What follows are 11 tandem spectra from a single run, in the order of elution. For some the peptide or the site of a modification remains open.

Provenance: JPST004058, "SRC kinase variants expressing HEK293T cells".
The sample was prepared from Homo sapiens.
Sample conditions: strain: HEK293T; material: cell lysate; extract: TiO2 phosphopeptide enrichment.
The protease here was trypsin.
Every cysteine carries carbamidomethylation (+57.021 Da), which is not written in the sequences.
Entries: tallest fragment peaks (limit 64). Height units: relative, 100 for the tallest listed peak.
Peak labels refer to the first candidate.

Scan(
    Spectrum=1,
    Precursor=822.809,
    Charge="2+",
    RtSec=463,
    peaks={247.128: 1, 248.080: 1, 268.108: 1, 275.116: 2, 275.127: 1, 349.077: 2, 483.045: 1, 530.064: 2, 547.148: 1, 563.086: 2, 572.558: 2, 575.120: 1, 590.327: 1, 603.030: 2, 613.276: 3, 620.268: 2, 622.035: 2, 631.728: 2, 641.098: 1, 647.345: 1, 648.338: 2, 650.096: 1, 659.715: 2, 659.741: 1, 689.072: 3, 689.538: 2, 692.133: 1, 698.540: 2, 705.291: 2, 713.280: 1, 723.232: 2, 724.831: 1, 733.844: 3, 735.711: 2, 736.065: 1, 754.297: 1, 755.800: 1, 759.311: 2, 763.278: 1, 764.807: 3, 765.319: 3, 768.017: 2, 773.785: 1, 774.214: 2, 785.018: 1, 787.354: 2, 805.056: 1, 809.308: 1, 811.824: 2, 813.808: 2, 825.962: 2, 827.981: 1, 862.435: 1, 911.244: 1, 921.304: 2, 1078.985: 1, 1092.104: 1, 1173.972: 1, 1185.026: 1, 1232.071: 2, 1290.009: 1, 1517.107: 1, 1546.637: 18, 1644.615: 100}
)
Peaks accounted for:
- 590.327: y5
- 647.345: y6 +G
- 862.435: y8 +QS
- 754.297: y13++
- 275.127: b2 +HH
- 911.244: b7
- 705.291: y13-H3PO4++
- 247.128: a2
- 813.808: precursor-H2O++
- 1644.615: precursor
Proposed peptide: HHS(+79.97)SSS(+79.97)QSGSSIQR, 20%; else HHS(+79.97)S(+79.97)SSQSGSSIQR, 20%; else HHS(+79.97)SS(+79.97)SQSGSSIQR, 15%; else HHSS(+79.97)S(+79.97)SQSGSSIQR, 15%; else other, 30%
Too few site-determining ions to place the modification firmly.

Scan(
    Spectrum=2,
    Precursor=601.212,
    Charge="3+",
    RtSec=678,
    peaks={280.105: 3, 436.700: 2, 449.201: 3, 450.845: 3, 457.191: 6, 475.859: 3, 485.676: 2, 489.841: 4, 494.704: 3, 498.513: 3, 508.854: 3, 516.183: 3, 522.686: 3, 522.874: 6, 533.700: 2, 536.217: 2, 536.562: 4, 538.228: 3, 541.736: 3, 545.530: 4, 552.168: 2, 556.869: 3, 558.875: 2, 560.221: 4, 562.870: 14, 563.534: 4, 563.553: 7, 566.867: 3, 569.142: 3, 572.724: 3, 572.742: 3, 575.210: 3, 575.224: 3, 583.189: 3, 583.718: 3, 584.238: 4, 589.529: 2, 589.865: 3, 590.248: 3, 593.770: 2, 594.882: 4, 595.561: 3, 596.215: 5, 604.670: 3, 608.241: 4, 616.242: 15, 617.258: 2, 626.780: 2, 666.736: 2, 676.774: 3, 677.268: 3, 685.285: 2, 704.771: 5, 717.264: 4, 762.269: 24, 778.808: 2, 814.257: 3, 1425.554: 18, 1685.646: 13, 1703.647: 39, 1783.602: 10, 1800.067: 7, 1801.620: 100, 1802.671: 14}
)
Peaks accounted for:
- 717.264: y5
- 494.704: y7++ +RD
- 762.269: y12++
- 562.870: y13+++ +Y
- 560.221: b5
- 485.676: b8++ +S(+79.97)SR
- 814.257: b13++
- 572.724: y9-H3PO4++
- 616.242: y10-H3PO4++
- 1425.554: y12-H3PO4
- 1801.620: precursor
Proposed peptide: DYGHSS(+79.97)SRDDY(+79.97)PSR, 50%; else DYGHSSS(+79.97)RDDY(+79.97)PSR, 40%
Too few site-determining ions to place the modification firmly.

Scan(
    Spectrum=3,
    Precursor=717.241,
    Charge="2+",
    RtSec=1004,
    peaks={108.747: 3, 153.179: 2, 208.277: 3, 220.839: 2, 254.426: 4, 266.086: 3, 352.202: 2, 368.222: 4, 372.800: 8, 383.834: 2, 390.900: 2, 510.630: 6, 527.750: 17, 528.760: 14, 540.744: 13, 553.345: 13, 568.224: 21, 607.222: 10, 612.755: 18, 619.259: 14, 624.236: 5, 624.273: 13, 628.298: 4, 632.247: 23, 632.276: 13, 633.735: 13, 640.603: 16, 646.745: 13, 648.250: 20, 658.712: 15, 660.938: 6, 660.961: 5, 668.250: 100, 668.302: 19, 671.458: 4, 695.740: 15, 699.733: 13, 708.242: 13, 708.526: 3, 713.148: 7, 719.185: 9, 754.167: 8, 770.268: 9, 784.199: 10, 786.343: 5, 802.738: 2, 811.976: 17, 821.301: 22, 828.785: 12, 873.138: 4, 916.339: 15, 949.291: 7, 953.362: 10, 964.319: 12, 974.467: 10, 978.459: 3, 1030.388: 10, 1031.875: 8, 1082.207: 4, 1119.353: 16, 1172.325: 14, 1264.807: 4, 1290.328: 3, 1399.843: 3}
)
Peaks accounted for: no ion series assigned
Proposed peptide: no peptide assigned

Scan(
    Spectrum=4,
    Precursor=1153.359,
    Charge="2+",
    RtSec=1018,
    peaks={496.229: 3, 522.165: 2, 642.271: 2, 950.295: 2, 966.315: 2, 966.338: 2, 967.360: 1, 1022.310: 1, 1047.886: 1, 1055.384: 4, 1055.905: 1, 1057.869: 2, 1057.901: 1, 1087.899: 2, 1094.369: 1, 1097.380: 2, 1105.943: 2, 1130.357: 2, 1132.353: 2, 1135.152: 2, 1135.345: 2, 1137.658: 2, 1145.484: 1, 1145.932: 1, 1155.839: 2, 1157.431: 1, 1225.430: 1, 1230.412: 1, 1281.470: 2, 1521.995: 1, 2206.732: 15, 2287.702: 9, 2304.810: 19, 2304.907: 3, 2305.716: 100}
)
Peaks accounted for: no ion series assigned
Proposed peptide: no reliable match

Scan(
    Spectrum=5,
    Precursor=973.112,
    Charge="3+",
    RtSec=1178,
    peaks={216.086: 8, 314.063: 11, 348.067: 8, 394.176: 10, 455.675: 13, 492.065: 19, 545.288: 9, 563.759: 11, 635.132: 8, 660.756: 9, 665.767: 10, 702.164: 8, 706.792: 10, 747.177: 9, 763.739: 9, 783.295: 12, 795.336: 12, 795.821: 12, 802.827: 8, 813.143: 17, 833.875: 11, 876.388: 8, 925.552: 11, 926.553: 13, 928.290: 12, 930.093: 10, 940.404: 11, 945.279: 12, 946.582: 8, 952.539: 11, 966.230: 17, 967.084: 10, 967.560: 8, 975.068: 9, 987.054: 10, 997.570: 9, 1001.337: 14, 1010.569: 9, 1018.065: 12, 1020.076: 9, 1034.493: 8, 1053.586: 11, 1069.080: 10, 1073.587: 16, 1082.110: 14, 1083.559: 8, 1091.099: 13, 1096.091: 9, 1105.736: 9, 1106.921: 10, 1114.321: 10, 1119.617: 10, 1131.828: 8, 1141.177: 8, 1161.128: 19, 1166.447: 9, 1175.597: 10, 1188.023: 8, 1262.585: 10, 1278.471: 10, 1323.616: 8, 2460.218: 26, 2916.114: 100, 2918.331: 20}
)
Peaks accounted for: no ion series assigned
Proposed peptide: none found

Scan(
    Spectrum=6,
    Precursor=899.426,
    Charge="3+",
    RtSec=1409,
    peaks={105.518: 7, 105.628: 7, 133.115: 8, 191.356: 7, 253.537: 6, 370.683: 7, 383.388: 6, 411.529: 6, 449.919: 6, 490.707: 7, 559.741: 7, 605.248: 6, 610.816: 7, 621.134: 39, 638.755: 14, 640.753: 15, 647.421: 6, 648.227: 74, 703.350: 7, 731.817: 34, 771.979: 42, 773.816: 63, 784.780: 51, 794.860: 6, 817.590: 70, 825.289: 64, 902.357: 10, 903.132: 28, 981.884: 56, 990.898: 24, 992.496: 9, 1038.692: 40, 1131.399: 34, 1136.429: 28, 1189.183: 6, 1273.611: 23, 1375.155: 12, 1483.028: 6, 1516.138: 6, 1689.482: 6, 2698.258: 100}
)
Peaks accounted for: no ion series assigned
Proposed peptide: unidentified

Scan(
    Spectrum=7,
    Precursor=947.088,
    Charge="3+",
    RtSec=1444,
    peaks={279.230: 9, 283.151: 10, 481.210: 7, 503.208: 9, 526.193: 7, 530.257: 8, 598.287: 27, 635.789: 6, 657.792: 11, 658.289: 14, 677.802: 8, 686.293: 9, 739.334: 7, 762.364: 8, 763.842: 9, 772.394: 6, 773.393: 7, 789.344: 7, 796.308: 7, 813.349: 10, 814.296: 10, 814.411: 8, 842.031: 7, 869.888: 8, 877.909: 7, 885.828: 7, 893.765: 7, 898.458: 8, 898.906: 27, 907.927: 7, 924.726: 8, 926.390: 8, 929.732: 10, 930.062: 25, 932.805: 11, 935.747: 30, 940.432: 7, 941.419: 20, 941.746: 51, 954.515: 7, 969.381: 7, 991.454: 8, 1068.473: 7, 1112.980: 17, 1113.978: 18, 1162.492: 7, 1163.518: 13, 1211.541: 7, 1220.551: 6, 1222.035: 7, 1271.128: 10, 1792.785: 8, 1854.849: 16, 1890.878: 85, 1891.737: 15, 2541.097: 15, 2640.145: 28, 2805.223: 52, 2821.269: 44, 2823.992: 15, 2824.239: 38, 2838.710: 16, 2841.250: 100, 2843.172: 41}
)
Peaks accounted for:
- 772.394: y7
- 877.909: y16++
- 991.454: y18++ +QV
- 1112.980: y19++ +Y(+79.97)
- 1162.492: y20++ +V
- 2640.145: y23 +TTN
- 598.287: b6-NH3
- 969.381: b8-NH3
- 941.419: precursor-NH3+++
- 941.746: precursor-NH3+++ iso1
Proposed peptide: QATTNVY(+79.97)QVQTGSEYTDTSNHSSLK, 90%

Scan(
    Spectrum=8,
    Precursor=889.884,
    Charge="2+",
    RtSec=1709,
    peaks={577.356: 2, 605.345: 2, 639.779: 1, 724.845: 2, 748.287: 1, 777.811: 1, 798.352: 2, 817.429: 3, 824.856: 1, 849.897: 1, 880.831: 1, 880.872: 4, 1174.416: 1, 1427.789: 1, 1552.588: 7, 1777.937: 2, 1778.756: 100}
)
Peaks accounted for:
- 1174.416: y8
- 748.287: y11++ +PSH
- 1552.588: y12 +G
- 605.345: b6
- 817.429: b8 +PD
- 880.872: precursor-H2O++
- 1778.756: precursor
Proposed peptide: ILGPSHPDTS(+79.97)Y(+79.97)YIR, 20%; else ILGPSHPDTSY(+79.97)Y(+79.97)IR, 20%; else ILGPSHPDTS(+79.97)YY(+79.97)IR, 20%; else ILGPSHPDT(+79.97)SY(+79.97)YIR, 10%; else other, 30%
Too few site-determining ions to place the modification firmly.

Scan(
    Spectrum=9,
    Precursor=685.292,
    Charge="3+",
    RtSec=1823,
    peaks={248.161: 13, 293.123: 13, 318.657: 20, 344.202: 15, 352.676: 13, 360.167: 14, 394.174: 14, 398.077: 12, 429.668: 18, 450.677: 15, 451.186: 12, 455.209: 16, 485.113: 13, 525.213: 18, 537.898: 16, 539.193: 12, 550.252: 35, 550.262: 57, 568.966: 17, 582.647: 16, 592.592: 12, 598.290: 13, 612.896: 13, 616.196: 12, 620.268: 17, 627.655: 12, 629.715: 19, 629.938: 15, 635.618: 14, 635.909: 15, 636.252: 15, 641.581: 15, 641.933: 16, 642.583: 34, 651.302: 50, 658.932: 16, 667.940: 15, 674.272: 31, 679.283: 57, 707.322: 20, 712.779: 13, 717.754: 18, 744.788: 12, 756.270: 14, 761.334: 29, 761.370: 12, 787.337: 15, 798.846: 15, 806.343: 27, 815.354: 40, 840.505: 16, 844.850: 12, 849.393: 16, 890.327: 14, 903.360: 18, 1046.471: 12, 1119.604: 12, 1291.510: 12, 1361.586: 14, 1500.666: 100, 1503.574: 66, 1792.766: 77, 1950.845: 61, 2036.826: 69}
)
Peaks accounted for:
- 550.262: y5
- 651.302: y6 +T
- 679.283: precursor-H2O+++
Proposed peptide: LPEIEEYY(+79.97)DGNTSSNSR, 35%; else LPEIEEY(+79.97)YDGNTSSNSR, 25%; else other, 40%
Too few site-determining ions to place the modification firmly.

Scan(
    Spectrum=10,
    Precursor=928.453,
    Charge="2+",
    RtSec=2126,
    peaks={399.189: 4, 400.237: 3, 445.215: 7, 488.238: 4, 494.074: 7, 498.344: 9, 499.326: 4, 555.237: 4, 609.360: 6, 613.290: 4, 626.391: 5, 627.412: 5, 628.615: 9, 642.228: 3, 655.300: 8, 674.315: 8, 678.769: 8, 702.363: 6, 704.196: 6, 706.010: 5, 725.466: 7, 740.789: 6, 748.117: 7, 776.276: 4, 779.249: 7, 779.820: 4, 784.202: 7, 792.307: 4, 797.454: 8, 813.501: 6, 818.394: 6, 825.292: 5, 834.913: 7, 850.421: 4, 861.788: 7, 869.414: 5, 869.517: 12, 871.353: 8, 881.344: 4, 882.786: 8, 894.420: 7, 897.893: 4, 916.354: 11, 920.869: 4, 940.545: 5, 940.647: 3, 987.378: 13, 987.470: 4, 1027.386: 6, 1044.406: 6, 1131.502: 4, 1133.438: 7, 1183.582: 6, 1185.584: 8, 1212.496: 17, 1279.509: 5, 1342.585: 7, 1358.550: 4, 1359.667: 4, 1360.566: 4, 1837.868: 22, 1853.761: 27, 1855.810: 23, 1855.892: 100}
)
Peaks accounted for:
- 498.344: y4
- 626.391: y5 +Q
- 725.466: y6 +V
- 869.517: y8 +GS
- 940.545: y9 +A
- 1183.582: y10 +Y(+79.97)
- 916.354: b7
- 987.378: b8 +A
- 1044.406: b9 +G
- 1358.550: b12 +SVQ
- 609.360: y5-NH3
- 655.300: b6-H2O
- 1027.386: b9-NH3
- 1212.496: b11-H2O
- 1855.892: precursor
Proposed peptide: STQQDIY(+79.97)AGSVQPILR, 90%

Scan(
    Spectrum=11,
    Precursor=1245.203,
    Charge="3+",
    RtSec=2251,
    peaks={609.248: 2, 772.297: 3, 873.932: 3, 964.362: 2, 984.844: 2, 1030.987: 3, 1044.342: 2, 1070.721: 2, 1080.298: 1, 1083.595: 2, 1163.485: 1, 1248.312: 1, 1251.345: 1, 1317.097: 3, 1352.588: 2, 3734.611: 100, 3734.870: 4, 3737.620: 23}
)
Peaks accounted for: no ion series assigned
Proposed peptide: unidentified